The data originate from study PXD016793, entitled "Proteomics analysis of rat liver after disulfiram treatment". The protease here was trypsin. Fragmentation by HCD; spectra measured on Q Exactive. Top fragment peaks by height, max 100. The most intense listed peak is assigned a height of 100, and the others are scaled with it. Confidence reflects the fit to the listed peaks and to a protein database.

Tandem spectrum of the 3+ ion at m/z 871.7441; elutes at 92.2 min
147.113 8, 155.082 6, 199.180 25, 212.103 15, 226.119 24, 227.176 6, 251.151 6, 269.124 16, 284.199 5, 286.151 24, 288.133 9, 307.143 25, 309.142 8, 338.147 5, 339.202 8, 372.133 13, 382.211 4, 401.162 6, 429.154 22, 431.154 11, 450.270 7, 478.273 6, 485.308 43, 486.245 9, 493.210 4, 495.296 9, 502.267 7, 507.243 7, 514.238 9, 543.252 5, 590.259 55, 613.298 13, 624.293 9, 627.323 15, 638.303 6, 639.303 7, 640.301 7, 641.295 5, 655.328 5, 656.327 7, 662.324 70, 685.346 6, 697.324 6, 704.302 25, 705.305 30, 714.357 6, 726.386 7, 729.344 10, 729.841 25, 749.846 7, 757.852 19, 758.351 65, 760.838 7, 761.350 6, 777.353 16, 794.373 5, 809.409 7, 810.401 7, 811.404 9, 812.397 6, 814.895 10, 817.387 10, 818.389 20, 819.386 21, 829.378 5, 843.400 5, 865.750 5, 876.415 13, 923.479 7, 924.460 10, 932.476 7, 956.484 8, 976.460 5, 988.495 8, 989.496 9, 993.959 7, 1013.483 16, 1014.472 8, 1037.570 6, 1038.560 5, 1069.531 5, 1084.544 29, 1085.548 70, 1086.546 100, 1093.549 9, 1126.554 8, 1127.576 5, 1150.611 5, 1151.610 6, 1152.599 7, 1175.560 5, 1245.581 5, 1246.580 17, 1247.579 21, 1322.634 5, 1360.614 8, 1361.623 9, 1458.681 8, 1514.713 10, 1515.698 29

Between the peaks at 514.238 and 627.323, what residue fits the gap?
The spacing of 113.085 matches leucine or isoleucine (L/I), whose residue mass is 113.084.

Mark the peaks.
b3-H2O+ = 288.133, a5+ = 486.245, y8++ = 507.243, b5+ = 514.238, b6+ = 627.323, y5+ = 662.324, y11++ = 685.346, b7+ = 714.357, y12++ = 760.838, y6+ = 777.353, y13++ = 829.378, b8+ = 843.400, parent-H2O+++ = 865.750, y7+ = 876.415, b9+ = 956.484, b17++ = 976.460, y16++ = 993.959, y8+ = 1013.483, b10+ = 1093.549, y9+ = 1126.554

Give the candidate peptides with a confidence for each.
GTFAHLSELHC[Trioxidation]DKLHVDPENFR (prob. 90%)

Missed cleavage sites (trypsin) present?
The number of missed sites is 1: after K13.

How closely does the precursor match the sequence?
The computed m/z is 871.7432; the error is therefore +1.0 ppm.